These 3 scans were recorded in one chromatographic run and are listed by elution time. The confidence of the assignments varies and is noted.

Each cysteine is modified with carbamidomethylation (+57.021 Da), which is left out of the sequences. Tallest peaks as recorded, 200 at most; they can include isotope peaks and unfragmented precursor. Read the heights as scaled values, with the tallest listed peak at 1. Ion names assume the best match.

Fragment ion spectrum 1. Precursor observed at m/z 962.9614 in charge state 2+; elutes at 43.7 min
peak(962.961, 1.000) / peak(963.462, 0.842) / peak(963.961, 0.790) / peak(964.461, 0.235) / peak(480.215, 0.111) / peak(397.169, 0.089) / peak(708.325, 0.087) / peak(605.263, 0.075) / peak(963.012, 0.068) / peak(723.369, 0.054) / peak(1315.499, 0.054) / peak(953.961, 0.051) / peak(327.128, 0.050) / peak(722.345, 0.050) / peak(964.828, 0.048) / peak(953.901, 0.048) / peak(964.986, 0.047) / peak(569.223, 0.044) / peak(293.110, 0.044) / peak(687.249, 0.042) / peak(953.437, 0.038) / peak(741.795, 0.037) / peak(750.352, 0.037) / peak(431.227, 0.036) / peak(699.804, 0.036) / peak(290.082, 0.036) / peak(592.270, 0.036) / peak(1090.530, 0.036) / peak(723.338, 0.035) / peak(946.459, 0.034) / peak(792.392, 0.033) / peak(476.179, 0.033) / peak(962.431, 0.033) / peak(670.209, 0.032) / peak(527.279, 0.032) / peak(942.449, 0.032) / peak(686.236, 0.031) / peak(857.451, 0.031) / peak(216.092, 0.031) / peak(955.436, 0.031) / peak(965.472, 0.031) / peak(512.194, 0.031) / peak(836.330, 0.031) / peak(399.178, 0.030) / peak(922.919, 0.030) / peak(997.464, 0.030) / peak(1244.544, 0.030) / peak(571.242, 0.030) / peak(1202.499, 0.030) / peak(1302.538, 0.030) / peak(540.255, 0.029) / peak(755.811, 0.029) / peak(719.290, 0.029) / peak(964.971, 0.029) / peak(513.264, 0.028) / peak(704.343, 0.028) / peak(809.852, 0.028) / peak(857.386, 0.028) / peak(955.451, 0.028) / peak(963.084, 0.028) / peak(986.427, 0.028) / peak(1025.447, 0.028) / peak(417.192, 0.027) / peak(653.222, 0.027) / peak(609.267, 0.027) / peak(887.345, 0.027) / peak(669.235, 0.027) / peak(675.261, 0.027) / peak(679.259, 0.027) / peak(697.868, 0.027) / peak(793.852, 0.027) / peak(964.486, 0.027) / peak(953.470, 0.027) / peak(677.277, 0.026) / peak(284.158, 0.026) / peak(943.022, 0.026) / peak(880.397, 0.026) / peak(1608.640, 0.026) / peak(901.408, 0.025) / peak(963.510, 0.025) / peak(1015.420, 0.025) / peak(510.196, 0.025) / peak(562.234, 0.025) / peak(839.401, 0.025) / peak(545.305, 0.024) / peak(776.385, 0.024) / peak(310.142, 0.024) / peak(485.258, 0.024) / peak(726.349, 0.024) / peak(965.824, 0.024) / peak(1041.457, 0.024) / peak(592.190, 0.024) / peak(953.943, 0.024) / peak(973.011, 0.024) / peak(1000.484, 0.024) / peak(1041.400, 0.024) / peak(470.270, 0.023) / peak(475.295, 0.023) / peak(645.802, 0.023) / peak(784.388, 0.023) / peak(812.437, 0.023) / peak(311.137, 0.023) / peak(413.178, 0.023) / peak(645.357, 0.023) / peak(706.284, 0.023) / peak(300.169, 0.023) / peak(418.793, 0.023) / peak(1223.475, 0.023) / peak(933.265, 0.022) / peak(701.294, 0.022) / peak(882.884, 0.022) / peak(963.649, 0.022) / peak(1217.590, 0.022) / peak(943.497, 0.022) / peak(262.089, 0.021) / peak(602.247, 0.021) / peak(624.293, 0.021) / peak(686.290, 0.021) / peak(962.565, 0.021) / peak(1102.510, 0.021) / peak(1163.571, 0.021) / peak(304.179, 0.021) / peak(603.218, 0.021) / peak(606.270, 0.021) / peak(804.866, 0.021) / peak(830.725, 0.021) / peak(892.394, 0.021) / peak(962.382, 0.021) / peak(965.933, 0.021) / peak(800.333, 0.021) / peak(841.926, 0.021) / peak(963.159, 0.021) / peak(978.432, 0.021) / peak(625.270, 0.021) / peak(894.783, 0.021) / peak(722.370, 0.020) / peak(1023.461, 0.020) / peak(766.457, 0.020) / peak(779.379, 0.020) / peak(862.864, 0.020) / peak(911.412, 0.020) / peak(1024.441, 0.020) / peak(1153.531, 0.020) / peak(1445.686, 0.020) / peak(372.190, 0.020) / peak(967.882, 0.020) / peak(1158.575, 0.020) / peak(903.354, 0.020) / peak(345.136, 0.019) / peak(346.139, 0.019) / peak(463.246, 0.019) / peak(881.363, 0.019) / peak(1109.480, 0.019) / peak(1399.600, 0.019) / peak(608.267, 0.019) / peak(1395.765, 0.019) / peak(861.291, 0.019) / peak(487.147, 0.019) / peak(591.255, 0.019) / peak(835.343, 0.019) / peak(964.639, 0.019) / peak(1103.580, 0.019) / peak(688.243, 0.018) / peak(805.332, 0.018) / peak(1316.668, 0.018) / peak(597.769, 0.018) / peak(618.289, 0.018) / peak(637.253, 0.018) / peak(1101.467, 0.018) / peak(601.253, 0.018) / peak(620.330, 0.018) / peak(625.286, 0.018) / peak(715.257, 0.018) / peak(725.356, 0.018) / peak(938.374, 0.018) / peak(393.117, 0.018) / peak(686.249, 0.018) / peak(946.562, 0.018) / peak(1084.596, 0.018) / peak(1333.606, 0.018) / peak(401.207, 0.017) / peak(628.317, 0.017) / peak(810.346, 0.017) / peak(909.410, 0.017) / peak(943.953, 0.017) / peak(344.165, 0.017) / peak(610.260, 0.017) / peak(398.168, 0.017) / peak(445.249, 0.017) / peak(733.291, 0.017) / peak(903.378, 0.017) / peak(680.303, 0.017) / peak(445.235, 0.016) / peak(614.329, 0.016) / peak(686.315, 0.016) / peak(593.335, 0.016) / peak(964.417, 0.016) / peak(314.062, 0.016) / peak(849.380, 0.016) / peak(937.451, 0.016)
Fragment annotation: none made
Leading candidate: no confident match

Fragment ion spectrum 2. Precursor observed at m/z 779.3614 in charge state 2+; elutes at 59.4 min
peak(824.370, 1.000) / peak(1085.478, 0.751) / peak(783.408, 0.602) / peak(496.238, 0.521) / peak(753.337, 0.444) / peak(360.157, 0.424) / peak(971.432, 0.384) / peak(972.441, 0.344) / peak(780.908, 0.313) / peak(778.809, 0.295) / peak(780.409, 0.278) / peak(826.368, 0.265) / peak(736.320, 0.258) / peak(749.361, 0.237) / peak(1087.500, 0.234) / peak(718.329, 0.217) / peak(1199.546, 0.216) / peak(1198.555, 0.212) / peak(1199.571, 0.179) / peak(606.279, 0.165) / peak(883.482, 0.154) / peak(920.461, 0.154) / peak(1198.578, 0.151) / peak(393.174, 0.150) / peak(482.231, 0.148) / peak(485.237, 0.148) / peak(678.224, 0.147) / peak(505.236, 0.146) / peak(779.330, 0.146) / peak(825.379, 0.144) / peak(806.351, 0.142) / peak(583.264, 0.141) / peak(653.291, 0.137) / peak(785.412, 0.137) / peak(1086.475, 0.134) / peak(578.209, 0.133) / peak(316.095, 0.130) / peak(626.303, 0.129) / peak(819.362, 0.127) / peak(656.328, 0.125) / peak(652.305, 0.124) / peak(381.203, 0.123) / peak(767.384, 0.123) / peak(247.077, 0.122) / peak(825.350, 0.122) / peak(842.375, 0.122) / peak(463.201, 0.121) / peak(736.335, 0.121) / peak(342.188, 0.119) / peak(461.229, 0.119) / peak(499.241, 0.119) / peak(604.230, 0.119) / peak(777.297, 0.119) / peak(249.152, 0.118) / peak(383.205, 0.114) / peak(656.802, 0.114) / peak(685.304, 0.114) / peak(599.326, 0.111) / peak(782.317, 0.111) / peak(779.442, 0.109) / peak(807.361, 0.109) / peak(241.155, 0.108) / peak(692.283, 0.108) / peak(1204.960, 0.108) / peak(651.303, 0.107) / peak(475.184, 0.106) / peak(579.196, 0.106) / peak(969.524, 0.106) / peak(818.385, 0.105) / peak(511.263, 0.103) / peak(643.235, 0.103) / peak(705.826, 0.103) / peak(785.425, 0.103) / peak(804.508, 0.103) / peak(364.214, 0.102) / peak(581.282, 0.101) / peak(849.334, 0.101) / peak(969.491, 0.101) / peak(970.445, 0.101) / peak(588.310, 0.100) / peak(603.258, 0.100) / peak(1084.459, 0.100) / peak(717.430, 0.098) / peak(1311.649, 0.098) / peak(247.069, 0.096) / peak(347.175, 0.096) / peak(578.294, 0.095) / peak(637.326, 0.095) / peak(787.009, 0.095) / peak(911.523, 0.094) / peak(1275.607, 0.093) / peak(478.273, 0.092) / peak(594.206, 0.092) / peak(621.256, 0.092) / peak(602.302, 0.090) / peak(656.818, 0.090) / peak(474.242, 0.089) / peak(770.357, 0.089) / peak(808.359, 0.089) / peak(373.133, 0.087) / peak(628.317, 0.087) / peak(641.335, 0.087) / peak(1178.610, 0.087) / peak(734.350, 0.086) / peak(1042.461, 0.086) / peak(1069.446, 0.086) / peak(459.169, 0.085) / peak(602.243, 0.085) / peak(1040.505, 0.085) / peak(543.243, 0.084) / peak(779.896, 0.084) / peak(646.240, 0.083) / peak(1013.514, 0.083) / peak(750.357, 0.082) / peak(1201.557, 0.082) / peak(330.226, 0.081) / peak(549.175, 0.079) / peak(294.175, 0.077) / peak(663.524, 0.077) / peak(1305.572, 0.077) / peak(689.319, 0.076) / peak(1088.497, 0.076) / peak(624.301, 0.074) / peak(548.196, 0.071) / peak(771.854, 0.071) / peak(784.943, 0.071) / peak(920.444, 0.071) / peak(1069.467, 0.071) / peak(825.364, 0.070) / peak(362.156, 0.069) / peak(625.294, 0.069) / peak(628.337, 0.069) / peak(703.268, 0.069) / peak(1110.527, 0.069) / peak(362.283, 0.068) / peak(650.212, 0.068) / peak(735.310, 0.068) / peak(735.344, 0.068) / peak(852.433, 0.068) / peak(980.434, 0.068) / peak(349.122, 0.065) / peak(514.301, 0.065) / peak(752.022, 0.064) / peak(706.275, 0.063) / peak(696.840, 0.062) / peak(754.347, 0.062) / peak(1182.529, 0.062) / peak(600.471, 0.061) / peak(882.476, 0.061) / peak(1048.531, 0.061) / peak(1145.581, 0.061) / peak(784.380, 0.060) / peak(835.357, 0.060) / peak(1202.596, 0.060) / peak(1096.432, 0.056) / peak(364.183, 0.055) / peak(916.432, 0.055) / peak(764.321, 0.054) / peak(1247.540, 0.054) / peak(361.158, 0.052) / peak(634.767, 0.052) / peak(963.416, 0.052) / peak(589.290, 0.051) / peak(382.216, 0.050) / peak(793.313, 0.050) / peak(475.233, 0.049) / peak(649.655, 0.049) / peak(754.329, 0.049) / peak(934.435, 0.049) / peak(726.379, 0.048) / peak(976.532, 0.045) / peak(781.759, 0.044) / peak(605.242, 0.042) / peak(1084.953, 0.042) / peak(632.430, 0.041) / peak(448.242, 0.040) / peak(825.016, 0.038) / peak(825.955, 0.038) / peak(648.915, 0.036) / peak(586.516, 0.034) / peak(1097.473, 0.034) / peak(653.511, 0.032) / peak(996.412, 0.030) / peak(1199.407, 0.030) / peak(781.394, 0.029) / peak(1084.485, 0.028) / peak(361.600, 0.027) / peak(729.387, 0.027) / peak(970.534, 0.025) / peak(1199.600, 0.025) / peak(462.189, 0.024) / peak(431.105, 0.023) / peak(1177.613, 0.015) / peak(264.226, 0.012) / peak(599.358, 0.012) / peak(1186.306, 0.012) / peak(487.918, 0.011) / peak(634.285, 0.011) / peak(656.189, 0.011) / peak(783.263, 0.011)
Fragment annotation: 247.077 (b2), 294.175 (y2), 360.157 (b3), 361.158 (b3 isotope), 364.183 (y3-NH3), 373.133 (internal EQN[Deamidated]), 496.238 (y4), 543.243 (y9++), 606.279 (y5-H2O), 624.301 (y5), 656.328 (y11++), 734.350 (b6), 736.320 (y6-NH3), 753.337 (y6), 754.347 (y6 isotope), 770.357 (precursor-H2O++), 806.351 (y7-H2O), 807.361 (y7-H2O isotope), 808.359 (y7-H2O 2nd isotope), 824.370 (y7), 934.435 (b8), 971.432 (y8), 972.441 (y8 isotope), 1085.478 (y9), 1086.475 (y9 isotope), 1198.578 (y10), 1199.571 (y10 isotope), 1311.649 (y11)
Leading candidate: DMILNFAEQN[Deamidated]SFK, probability 0.95
Order not fixed by the main ion series: D1-M2, N10-S11, F12-K13

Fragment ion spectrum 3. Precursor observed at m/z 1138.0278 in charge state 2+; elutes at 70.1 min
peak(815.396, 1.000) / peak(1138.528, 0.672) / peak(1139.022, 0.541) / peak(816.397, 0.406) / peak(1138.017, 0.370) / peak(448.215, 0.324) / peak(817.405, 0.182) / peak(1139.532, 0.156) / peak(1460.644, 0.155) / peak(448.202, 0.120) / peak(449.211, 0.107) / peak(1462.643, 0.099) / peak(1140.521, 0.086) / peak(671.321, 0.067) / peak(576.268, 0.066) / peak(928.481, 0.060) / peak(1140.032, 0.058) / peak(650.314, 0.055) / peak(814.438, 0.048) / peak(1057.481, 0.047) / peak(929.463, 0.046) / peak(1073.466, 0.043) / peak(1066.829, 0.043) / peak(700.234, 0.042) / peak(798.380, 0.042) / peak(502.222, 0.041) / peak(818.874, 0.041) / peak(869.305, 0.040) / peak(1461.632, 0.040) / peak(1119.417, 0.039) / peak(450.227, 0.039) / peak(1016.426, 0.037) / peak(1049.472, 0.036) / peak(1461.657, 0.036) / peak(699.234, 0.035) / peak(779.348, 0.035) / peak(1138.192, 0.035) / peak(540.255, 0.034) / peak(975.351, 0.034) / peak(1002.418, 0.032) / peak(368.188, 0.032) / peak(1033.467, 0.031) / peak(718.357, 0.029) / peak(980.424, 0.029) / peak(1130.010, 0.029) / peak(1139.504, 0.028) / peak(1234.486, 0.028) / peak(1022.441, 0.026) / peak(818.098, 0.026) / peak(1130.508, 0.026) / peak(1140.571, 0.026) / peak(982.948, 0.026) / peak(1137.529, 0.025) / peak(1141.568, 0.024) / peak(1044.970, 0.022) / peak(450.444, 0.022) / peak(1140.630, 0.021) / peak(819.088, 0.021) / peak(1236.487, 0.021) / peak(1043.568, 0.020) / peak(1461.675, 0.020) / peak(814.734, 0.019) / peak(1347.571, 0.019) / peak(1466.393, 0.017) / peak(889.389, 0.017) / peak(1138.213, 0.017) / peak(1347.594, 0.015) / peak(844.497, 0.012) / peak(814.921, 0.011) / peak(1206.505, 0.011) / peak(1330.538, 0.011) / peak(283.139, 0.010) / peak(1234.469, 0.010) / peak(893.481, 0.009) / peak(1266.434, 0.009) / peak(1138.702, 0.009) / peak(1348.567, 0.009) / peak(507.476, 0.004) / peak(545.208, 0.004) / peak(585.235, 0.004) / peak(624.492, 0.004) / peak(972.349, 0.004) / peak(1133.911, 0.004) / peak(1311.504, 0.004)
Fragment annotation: 283.139 (internal QPG), 368.188 (internal PAAQ), 448.215 (y4), 576.268 (y5), 699.234 (b6), 718.357 (y7), 779.348 (b13++), 798.380 (y8-NH3), 815.396 (y8), 816.397 (y8 isotope), 817.405 (y8 2nd isotope), 928.481 (y9), 972.349 (b8), 982.948 (b18-NH3++), 1138.017 (precursor++), 1138.528 (precursor++ isotope), 1139.022 (precursor++ 2nd isotope), 1139.532 (precursor++ 3rd isotope), 1140.630 (y11), 1234.486 (b10), 1330.538 (b11-NH3), 1347.571 (b11), 1348.567 (b11 isotope), 1460.644 (b12), 1461.657 (b12 isotope)
Leading candidate: GQHCDTWSYVLIPAAQPGQF, probability 0.90
Order not fixed by the main ion series: G1-T6, W7-S8, P17-F20

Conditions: Protease: trypsin. Spectra from timsTOF Pro.